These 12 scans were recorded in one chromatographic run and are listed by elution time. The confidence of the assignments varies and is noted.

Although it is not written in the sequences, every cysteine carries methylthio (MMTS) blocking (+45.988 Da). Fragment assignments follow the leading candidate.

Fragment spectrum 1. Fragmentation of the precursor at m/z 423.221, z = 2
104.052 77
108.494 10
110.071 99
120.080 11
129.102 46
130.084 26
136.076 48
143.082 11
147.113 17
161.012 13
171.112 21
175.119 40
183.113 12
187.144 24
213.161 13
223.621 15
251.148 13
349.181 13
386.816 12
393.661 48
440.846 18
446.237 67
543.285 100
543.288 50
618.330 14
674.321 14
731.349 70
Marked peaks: y1 (175.119); y3 (349.181); y4 (446.237); y4^2 (223.621); y5 (543.288); y6 (674.321); y7 (731.349); b2 (171.112); immonium M (104.052)
Call: IGMPPSSR isolated at M+1, 99%
Formula: C35H61N11O11S | Intensity explained: 41% | Bonds covered: 6 of 7 | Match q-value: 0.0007

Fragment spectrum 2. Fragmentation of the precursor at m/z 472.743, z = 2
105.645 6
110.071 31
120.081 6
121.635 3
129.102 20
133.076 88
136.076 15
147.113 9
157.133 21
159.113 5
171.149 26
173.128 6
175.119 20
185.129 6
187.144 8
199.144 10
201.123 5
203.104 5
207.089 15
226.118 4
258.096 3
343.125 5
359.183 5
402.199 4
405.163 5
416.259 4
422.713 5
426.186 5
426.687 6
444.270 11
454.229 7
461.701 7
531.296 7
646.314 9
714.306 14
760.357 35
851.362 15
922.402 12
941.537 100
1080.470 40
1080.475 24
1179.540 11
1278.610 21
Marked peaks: y1 (175.119); y3 (416.259); y5 (646.314); y6 (760.357); b2 (185.129); a2 (157.133)
Call: ALNDDLQR, 85%; or another sequence or form, 15%
Formula: C38H65N13O15 | Intensity explained: 14% | Bonds covered: 4 of 7 | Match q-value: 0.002

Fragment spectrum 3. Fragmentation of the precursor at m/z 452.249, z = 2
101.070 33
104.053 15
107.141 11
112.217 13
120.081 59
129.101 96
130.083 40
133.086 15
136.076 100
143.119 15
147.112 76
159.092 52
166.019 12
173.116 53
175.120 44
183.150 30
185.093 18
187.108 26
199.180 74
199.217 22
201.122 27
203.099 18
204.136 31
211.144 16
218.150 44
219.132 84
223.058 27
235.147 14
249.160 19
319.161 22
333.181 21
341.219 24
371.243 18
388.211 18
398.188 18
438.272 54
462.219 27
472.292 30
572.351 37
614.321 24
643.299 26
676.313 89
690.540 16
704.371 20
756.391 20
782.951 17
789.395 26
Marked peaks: y1 (147.112); y2 (218.150); y3 (333.181); y4 (462.219); y6 (676.313); y7 (789.395); y1-H2O (129.101); y2-NH3 (201.122); a2 (199.180)
Call: LLDVEDAK isolated at M+1, 90%
Formula: C39H67N9O15 | Intensity explained: 30% | Bonds covered: 6 of 7 | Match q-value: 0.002

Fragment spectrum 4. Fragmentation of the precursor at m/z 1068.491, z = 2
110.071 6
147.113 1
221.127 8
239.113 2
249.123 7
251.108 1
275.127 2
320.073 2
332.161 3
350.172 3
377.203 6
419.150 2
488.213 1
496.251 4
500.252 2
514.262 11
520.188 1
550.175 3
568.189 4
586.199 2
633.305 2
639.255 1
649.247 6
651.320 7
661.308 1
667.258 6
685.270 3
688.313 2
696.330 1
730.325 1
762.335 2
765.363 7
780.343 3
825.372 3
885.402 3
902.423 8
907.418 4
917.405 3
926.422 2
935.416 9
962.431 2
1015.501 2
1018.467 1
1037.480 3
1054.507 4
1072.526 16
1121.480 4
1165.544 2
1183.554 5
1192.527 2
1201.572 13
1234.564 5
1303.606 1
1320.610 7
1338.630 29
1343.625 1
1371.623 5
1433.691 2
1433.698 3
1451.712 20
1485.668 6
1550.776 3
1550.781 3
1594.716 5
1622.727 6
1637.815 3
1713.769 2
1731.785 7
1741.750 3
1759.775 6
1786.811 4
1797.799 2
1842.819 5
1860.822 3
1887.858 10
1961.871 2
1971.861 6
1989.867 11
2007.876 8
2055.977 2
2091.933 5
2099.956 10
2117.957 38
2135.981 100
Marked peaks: y1 (147.113); y3 (377.203); y4 (514.262); y5 (651.320); y6 (765.363); y7 (902.423); y8 (1015.501); y9 (1072.526); y10 (1201.572); y11 (1338.630); y12 (1451.712); y13 (1550.781); y14 (1637.815); y15 (1786.811); y16 (1887.858); b2 (249.123); b3 (350.172); b5 (586.199); b6 (685.270); b8 (935.416); b10 (1121.480); b11 (1234.564); b12 (1371.623); b13 (1485.668); b14 (1622.727); b15 (1759.775); b16 (1860.822); b17 (1989.867); y4-H2O (496.251); y5-H2O (633.305); y7-NH3 (885.402); y10-H2O (1183.554); y11-H2O (1320.610); y11-NH3^2 (661.308); y12-H2O (1433.698); b3-H2O (332.161); b5-H2O (568.189); b6-H2O (667.258); b7-H2O (780.343); b8-H2O (917.405); b16-H2O (1842.819); b17-H2O (1971.861); a2 (221.127); a8 (907.418); a12 (1343.625); a14 (1594.716); a15 (1731.785); a17 (1961.871); prec (2135.981); internal-HT (239.113); internal-HH (275.127); immonium H (110.071)
Call: TFTCSVLHEGLHNHHTEK, 99%
Formula: C91H138N28O28S2 | Intensity explained: 77% | Bonds covered: 16 of 17 | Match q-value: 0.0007

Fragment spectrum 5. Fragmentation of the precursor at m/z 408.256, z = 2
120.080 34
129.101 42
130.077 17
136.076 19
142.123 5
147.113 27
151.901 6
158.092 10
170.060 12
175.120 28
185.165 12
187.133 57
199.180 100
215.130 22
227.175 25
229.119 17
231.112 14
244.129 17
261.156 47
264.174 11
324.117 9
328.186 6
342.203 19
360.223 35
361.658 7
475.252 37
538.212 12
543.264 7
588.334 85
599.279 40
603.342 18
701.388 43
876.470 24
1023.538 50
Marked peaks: y1 (147.113); y2 (261.156); y3 (360.223); y4 (475.252); y5 (588.334); b2 (227.175); y1-H2O (129.101); y2-NH3 (244.129); a2 (199.180); internal-ID (229.119); internal-IDV (328.186); internal-LID (342.203)
Call: ILIDVNK isolated at M+1, 99%
Formula: C37H67N9O11 | Intensity explained: 50% | Bonds covered: 5 of 6 | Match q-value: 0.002

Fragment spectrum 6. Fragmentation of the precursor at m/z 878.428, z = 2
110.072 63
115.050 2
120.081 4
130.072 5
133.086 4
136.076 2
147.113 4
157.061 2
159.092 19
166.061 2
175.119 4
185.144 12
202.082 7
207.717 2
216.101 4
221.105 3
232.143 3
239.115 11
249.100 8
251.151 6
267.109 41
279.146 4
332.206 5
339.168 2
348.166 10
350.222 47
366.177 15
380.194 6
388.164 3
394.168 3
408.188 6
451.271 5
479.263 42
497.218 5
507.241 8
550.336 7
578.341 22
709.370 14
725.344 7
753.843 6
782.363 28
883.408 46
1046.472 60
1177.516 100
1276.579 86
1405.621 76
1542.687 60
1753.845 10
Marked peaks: y1 (175.119); y2 (232.143); y5 (507.241); y7 (725.344); y8 (782.363); y9 (883.408); y10 (1046.472); y11 (1177.516); y12 (1276.579); y13 (1405.621); y14 (1542.687); b3 (350.222); b4 (479.263); b5 (578.341); b6 (709.370); b3-H2O (332.206); a4 (451.271); a5 (550.336); internal-AGS (216.101); internal-HE-CO (239.115); internal-HE-H2O (249.100); internal-IH (251.151); internal-HE (267.109); internal-HEV-H2O (348.166); internal-HEV (366.177); internal-IHE (380.194); internal-HEVM (497.218); immonium H (110.072); immonium F (120.081); immonium Y (136.076)
Call: VIHEVMYTGFAGSMGR isolated at M+1, 90%
Formula: C77H119N21O22S2 | Intensity explained: 89% | Bonds covered: 11 of 15 | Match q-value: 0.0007 | From protein: Lectin-like protein At1g53070 (At1g53070, Q9LNN2) | Position in protein: 243-258

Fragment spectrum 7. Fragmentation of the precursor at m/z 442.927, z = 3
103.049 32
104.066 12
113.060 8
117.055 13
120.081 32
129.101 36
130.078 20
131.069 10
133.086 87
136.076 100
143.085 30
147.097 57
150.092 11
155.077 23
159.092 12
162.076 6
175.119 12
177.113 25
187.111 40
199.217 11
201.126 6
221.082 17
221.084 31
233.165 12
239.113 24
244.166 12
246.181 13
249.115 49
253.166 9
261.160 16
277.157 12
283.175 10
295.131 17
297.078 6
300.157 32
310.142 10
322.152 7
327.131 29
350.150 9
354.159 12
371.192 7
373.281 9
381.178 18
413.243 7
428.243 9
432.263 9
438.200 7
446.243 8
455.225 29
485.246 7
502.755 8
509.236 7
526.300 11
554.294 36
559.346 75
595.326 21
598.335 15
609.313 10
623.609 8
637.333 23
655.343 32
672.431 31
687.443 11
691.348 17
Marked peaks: y3 (373.281); y5 (559.346); y6 (672.431); b3 (283.175); b5 (455.225); b6 (554.294); b7 (655.343); y1-H2O (129.101); b3-H2O^2 (133.086); b5-NH3 (438.200); b7-H2O (637.333); a6 (526.300); internal-IGE (300.157); internal-PGGD (327.131); internal-IGEL (413.243)
Call: KPGGDVTIGELLK, 99%
Formula: C59H103N15O19 | Intensity explained: 34% | Bonds covered: 6 of 12 | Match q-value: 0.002

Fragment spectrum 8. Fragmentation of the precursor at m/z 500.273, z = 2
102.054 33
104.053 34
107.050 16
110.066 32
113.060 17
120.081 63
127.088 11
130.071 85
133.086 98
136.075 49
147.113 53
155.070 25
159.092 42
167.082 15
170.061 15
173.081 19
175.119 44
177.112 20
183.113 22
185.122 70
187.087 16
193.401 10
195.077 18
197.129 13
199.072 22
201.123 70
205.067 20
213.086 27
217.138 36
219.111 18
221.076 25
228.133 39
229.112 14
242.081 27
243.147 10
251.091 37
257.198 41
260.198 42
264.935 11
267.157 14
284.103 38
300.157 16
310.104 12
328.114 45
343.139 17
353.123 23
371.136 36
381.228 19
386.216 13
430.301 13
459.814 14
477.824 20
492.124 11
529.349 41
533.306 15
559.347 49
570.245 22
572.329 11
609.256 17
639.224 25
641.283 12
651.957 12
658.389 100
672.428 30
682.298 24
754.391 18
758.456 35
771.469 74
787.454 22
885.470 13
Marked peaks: y1 (147.113); y2 (260.198); y4 (430.301); y5 (559.347); y6 (672.428); y7 (787.454); b2 (213.086); b3 (328.114); b5 (570.245); b6 (641.283); b2-H2O (195.077); b3-H2O (310.104); immonium E (102.054)
Call: (+26)-EGDIEAVLK, 80%; or another sequence or form, 20%

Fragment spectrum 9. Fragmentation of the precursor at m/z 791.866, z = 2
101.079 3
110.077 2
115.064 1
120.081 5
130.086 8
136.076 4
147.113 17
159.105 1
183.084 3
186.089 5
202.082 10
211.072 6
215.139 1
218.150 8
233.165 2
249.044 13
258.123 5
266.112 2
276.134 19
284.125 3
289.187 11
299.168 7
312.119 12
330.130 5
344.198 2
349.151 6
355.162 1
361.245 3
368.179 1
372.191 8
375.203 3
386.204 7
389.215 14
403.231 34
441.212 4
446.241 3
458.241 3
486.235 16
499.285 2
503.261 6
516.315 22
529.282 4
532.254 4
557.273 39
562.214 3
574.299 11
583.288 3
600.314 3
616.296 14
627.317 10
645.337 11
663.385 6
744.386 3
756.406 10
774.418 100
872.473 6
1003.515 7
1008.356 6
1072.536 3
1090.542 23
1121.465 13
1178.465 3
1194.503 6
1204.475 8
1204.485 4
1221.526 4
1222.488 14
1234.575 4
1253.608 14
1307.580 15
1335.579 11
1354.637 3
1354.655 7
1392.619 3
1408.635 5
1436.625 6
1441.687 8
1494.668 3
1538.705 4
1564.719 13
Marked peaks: y1 (147.113); y2 (218.150); y6 (616.296); y7 (744.386); y11 (1234.575); b2 (202.082); b3 (349.151); b13 (1436.625); y1-NH3 (130.086); immonium F (120.081)
Call: SNFLCDLKPGDEAK, 60%; or another sequence or form, 40%

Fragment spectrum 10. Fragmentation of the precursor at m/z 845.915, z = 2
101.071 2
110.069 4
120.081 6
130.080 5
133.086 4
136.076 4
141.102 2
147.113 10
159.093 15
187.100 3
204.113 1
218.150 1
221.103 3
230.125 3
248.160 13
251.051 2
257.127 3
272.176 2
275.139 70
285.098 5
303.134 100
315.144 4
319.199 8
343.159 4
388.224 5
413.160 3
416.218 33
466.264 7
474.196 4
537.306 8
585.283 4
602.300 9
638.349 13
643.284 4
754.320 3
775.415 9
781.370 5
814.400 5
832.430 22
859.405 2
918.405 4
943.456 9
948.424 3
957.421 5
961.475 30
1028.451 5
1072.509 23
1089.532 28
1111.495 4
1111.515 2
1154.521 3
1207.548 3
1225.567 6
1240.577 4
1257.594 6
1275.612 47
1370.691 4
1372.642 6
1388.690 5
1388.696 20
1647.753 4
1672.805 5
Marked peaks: y1 (147.113); y2 (248.160); y3 (319.199); y4 (466.264); y5 (537.306); y6 (638.349); y7 (775.415); y8 (832.430); y9 (961.475); y10 (1089.532); y11 (1275.612); y12 (1388.696); b2 (303.134); b3 (416.218); b4 (602.300); b6 (859.405); b9 (1154.521); b10 (1225.567); b11 (1372.642); y9-H2O (943.456); y10-NH3 (1072.509); y11-H2O (1257.594); y12-H2O (1370.691); b10-H2O (1207.548); a2 (275.139); a3 (388.224); internal-WQ (315.144); immonium Q (101.071); immonium H (110.069); immonium F (120.081); immonium W (159.093)
Call: (+26)-EFLWQEGHTAFATK, 90%
Intensity explained: 82% | Bonds covered: 12 of 13 | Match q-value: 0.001

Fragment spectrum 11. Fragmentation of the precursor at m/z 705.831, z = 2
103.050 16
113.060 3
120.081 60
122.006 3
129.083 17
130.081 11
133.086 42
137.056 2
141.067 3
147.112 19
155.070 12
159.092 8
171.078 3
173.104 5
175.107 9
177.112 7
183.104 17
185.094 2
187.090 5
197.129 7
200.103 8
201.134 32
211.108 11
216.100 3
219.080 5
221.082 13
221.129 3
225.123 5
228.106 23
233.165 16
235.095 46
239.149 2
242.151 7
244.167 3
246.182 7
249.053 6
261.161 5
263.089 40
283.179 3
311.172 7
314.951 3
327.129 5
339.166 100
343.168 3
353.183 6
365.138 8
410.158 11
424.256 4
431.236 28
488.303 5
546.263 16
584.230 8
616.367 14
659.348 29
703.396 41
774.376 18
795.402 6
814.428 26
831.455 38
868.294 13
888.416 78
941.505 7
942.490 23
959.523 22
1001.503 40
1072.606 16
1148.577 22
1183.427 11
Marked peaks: y5 (431.236); y6 (546.263); y7 (659.348); y8 (774.376); y9 (888.416); y10 (1001.503); y11 (1148.577); b2 (263.089); b3 (410.158); y4-NH3 (343.168); a2 (235.095); internal-AGA (200.103); immonium F (120.081)
Call: CLFINDLDAGAGR, 99%
Formula: C59H95N17O19S2 | Intensity explained: 36% | Bonds covered: 7 of 12 | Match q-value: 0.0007

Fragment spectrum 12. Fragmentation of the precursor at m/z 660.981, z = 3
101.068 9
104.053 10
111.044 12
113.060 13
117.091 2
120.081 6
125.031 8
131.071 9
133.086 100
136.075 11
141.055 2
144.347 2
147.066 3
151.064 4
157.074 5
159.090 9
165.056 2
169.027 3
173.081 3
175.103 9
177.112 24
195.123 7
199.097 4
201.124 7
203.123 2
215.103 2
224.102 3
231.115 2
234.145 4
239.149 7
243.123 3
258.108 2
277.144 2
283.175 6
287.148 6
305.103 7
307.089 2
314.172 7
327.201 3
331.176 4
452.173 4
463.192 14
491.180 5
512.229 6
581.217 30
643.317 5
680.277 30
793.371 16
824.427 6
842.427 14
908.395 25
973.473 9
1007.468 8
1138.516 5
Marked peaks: y3 (452.173); y4 (581.217); y5 (680.277); y6 (793.371); y7 (908.395); y8 (1007.468); y9 (1138.516); b7 (842.427); b8 (973.473); y2-NH3 (307.089); b7-H2O (824.427); immonium M (104.053)
Call: EDLKQEVMVDLVEQCR isolated at M+1, 90%
Formula: C81H138N22O29S3 | Intensity explained: 32% | Bonds covered: 7 of 15 | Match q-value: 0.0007

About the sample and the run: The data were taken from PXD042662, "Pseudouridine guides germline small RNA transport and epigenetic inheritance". Taxonomy: Arabidopsis thaliana. The study asks whether pseudouridine marks inherited germline small RNAs in Arabidopsis and mouse. This proteomics part immunoprecipitates GFP-tagged NHP2, a cofactor of the pseudouridine synthase DKC1, from Arabidopsis plants and compares it with control immunoprecipitations from wild-type Col-0 plants to find interacting proteins such as Argonautes. Sample conditions: extract: anti-GFP immunoprecipitation. The sample was digested using trypsin. MS/MS acquired on Orbitrap Exploris 480.